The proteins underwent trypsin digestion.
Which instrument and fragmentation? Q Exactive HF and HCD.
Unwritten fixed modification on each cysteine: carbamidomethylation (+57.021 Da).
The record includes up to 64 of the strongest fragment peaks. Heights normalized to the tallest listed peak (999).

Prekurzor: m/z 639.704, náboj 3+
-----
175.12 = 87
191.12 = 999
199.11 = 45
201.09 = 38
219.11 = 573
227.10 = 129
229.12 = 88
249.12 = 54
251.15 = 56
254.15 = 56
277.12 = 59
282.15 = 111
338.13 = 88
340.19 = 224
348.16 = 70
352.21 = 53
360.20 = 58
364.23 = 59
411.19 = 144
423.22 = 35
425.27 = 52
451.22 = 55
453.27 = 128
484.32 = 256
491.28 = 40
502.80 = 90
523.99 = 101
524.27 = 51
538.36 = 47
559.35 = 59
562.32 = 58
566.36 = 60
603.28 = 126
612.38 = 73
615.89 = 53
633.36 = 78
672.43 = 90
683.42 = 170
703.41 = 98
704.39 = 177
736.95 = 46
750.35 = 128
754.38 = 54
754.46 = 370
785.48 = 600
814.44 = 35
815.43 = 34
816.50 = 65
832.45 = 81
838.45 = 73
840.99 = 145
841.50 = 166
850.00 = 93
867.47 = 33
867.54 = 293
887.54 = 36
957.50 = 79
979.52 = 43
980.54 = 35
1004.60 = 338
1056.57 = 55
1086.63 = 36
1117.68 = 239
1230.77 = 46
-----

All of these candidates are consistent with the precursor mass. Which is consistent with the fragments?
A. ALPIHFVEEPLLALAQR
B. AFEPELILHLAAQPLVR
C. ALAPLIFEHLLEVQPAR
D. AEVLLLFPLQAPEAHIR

It is B, AFEPELILHLAAQPLVR.

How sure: confident, 99%
Peaks accounted for: {"191.12": "a2", "785.48": "y14^2", "219.11": "b2", "754.46": "y7", "1004.60": "y9", "867.54": "y8", "484.32": "y4", "1117.68": "y10", "340.19": "int. PEL", "683.42": "y6", "841.50": "y15-H2O^2 13C", "840.99": "y15-H2O^2", "227.10": "int. EP", "453.27": "int. PELI", "523.99": "y14^3", "703.41": "int. PELILH", "850.00": "y15^2", "502.80": "y9^2", "672.43": "y12^2", "175.12": "y1", "612.38": "y5", "348.16": "b3", "566.36": "int. PELIL", "277.12": "int. FE", "364.23": "int. ILH", "559.35": "y10^2", "251.15": "int. LH", "249.12": "int. FE-CO", "615.89": "y11^2", "1230.77": "y11", "736.95": "y13^2", "199.11": "int. EP-CO"}